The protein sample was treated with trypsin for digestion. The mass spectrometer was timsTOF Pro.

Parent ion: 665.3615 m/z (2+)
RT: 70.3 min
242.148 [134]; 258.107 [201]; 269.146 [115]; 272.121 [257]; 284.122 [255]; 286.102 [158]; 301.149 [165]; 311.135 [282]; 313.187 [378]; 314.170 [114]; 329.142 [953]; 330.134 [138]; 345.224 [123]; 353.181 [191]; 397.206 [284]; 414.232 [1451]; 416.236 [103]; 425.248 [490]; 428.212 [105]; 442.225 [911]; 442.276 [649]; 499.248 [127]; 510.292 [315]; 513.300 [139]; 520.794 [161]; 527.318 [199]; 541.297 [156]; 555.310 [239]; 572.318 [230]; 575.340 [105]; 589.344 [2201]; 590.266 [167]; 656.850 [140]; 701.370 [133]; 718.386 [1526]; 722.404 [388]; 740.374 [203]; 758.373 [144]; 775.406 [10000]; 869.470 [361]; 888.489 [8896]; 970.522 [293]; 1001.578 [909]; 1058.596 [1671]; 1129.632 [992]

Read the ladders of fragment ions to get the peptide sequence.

Precursor: m/z 665.3615; charge: 2+; neutral mass: 1328.708 Da.

y series, C-terminal end first, starting from the mass of water plus a proton (19.018):
y? 345.224: +326.206 = unidentified residues
y? 442.276: +97.052 = P
y? 589.344: +147.068 = F
y? 718.386: +129.042 = E
y? 775.406: +57.020 = G
y? 888.489: +113.083 = L/I
y? 1001.578: +113.089 = L/I
y? 1058.596: +57.018 = G
y? 1129.632: +71.036 = A
From the end of the y ladder to the whole peptide (MH+): 200.08 = a gap (could be A + E, in either order)

b series, reading in from the N-terminus, initial value a proton (1.007):
b? 272.121: +271.114 = a gap (could be D + R, in either order)
b? 329.142: +57.021 = G
b? 442.225: +113.083 = L/I
b? 555.310: +113.085 = L/I

Reading, N- to C-terminus: [gap 200.08]AGLLGEFP[gap 326.206] (unresolved stretches are given as masses). Mass does not tell L from I, so L stands for either.

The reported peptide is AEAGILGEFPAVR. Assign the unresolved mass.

Gap 200.08 -> AE (200.080)
Gap 326.206 -> AVR (326.207)
Peptide mass: 1328.709 Da (calculated).

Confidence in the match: 99%
Annotation:
  775.41 y7
  888.49 y8
  589.34 y5
  1058.60 y10
  718.39 y6
  414.23 a5
  1129.63 y11
  329.14 b4
  442.23 b5
  1001.58 y9
  442.28 y4
  425.25 y4-NH3
  311.14 b4-H2O
  272.12 b3
  555.31 b6
  572.32 y5-NH3
  258.11 internal EAG
  527.32 a6
  301.15 a4
  520.79 y10-H2O++
  758.37 y7-NH3
  656.85 precursor-NH3++
  242.15 internal AGI
  345.22 y3